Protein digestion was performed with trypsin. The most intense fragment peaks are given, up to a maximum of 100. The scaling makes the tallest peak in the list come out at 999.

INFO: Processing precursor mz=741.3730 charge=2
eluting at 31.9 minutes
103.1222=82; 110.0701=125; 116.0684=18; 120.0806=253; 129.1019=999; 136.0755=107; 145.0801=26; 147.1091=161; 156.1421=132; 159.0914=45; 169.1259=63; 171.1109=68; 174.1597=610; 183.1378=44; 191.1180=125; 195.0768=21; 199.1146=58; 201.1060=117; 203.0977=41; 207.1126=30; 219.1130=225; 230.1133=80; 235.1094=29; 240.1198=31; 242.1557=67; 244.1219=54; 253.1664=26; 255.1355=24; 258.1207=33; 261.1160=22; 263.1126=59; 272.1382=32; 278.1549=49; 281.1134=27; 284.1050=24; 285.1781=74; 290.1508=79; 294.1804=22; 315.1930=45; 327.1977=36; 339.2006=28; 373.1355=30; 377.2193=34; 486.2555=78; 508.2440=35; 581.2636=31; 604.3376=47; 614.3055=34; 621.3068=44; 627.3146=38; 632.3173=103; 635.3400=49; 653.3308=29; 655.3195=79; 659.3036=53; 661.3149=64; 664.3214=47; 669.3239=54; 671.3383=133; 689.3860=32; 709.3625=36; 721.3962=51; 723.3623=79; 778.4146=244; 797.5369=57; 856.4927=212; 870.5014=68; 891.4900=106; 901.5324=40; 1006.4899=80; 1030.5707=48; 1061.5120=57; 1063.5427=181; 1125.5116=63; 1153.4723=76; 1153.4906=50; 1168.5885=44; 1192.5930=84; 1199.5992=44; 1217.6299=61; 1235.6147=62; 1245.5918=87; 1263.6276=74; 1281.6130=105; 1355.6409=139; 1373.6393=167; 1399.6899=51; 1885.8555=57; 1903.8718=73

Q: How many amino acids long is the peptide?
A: Residue count: 15.

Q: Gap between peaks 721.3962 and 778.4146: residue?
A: gap=57.0184; residue=glycine (G); residue mass=57.0215

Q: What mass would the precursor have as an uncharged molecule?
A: The m/z less the proton mass (1.00728), all multiplied by 2, is 1480.731 Da.

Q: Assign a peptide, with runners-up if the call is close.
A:
* FAAEGDIGSGSIVMK, probability 0.99

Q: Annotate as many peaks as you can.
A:
| m/z | ion |
|---|---|
| 120.0806 | Imm-F |
| 129.1019 | y1-H2O |
| 191.1180 | a2 |
| 201.1060 | b2-H2O |
| 219.1130 | b2 |
| 272.1382 | b3-H2O |
| 278.1549 | y2 |
| 290.1508 | b3 |
| 373.1355 | AEGD internal |
| 377.2193 | y3 |
| 632.3173 | y13++ |
| 721.3962 | y7 |
| 778.4146 | y8 |
| 891.4900 | y9 |
| 1063.5427 | y11 |
| 1192.5930 | y12 |
| 1263.6276 | y13 |

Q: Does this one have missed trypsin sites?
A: None were missed.

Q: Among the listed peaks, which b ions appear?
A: b2 and b3.

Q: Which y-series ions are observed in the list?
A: y2, y3, y7, y8, y9, y11, y12 and y13.

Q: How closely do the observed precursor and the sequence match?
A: Calc. m/z 741.3689, error +5.6 ppm.